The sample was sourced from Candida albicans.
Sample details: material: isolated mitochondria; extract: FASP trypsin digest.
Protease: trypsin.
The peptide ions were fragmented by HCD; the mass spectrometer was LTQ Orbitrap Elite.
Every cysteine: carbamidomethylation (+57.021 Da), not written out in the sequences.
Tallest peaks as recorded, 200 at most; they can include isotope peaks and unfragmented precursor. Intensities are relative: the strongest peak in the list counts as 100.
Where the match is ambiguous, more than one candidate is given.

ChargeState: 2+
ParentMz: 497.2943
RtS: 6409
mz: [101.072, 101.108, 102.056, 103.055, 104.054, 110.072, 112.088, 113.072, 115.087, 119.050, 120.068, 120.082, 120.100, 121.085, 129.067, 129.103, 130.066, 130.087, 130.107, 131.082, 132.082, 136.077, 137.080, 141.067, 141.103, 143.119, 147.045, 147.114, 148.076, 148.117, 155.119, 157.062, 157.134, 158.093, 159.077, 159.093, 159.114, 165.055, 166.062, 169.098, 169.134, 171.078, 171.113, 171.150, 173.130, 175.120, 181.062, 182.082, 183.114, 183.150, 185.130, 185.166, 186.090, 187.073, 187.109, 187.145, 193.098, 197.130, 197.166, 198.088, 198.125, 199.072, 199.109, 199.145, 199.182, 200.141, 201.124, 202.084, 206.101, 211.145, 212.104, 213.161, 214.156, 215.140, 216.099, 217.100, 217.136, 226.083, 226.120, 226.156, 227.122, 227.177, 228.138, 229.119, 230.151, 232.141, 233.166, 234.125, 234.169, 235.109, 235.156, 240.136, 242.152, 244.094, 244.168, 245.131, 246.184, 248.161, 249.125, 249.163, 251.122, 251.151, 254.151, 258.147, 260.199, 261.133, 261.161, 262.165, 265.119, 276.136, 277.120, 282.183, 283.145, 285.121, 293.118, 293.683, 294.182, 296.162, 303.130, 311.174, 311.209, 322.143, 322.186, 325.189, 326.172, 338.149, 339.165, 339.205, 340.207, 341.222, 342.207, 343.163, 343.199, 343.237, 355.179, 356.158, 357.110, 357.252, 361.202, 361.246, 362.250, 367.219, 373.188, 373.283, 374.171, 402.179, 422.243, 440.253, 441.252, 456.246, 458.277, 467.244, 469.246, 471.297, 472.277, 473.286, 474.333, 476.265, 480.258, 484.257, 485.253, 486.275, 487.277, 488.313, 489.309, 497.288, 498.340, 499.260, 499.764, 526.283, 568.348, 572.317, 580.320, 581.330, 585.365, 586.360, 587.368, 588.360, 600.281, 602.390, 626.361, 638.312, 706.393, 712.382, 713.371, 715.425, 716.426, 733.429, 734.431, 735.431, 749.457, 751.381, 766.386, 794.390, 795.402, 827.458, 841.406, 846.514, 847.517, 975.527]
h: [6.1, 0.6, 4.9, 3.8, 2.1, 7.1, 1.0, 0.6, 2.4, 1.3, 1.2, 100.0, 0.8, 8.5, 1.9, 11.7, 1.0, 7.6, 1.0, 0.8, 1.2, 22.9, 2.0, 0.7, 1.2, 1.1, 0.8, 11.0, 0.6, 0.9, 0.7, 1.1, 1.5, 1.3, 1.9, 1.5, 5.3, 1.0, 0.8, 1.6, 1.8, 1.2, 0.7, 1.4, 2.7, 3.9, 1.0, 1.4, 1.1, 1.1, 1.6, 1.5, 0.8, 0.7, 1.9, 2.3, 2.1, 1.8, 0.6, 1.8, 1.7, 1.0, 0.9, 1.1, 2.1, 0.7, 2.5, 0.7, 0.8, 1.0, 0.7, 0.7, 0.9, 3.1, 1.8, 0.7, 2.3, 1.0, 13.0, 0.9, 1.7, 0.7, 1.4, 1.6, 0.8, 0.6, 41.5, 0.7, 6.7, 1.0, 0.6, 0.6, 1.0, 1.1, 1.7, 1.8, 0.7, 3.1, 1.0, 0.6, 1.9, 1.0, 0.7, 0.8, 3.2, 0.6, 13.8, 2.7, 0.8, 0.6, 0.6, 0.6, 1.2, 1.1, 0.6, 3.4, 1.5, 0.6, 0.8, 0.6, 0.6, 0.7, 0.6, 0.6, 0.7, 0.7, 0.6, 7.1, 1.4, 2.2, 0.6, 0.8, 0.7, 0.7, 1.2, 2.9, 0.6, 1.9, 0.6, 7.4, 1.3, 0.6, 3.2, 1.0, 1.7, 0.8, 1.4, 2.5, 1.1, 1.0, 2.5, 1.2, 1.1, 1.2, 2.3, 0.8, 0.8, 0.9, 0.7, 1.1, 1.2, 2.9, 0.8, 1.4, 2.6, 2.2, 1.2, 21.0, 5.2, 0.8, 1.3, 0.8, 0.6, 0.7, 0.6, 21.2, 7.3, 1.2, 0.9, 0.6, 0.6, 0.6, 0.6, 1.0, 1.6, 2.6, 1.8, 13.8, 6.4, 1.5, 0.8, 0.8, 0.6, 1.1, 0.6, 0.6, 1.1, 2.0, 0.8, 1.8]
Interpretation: FLFPQLTK (confidence 0.99)
Precursor mass error: +4.6 ppm | Intensity explained: 60% | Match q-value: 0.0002 | Protein match: Fre30p (FRE30, A0A1D8PTF8) | Residues: 181-188 | Neutral mass: 992.574 Da
Matched peaks: 101.072 -> Imm-Q; 101.108 -> Imm-K; 120.082 -> Imm-F; 121.085 -> Imm-F iso1; 129.103 -> y1-H2O+; 130.087 -> y1-NH3+; 130.107 -> y1-H2O+ iso1; 147.114 -> y1+; 148.117 -> y1+ iso1; 187.145 -> int(LT-CO); 197.130 -> int(LT-H2O); 198.125 -> int(PQ-CO); 214.156 -> int(QL-CO); 215.140 -> int(LT); 217.136 -> int(FP-CO); 226.120 -> int(PQ); 227.122 -> int(PQ) iso1; 230.151 -> y2-H2O+; 233.166 -> a2+; 234.169 -> a2+ iso1; 242.152 -> int(QL); 245.131 -> int(FP); 248.161 -> y2+; 249.163 -> y2+ iso1; 261.161 -> b2+; 262.165 -> b2+ iso1; 293.683 -> y5++; 294.182 -> y5++ iso1; 325.189 -> int(QLT-H2O); 339.205 -> int(PQL); 340.207 -> int(PQL) iso1; 343.199 -> int(QLT); 343.237 -> y3-H2O+; 361.246 -> y3+; 362.250 -> y3+ iso1; 367.219 -> y6++; 373.188 -> int(FPQ); 440.253 -> int(PQLT); 441.252 -> int(PQLT) iso1; 471.297 -> y4-H2O+; 472.277 -> y4-NH3+; 486.275 -> int(LFPQ); 487.277 -> int(LFPQ) iso1; 489.309 -> y4+; 568.348 -> y5-H2O+; 586.360 -> y5+; 587.368 -> y5+ iso1; 715.425 -> y6-H2O+; 716.426 -> y6-H2O+ iso1; 733.429 -> y6+; 734.431 -> y6+ iso1; 735.431 -> y6+ iso2; 846.514 -> y7+; 847.517 -> y7+ iso1